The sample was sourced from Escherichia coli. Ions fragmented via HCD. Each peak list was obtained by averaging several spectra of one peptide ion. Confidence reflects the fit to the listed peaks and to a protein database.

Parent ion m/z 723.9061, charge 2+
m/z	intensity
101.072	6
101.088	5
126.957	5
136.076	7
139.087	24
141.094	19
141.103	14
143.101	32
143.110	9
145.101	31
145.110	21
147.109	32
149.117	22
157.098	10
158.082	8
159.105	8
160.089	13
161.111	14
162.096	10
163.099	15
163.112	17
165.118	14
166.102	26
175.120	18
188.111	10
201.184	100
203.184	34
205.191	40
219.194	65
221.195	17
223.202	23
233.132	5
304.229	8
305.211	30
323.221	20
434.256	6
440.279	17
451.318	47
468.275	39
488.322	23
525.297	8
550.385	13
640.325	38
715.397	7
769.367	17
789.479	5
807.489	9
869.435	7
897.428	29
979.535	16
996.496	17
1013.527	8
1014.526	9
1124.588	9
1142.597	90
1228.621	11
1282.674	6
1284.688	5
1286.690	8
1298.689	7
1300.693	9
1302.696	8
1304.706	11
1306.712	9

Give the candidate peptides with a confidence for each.
(itraq8)-YGDEQVK(itraq8)
Confidence: firm

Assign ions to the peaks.
imm Q	101.072
imm Y	136.076
whole tag	305.211
a1	440.279
y1	451.318
b1	468.275
b2	525.297
y2	550.385
b3	640.325
parent-NH3^2+	715.397
b4	769.367
y4-H2O	789.479
y4	807.489
a5	869.435
b5	897.428
y6	979.535
b6	996.496

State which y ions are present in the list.
y1, y2, y4 and y6.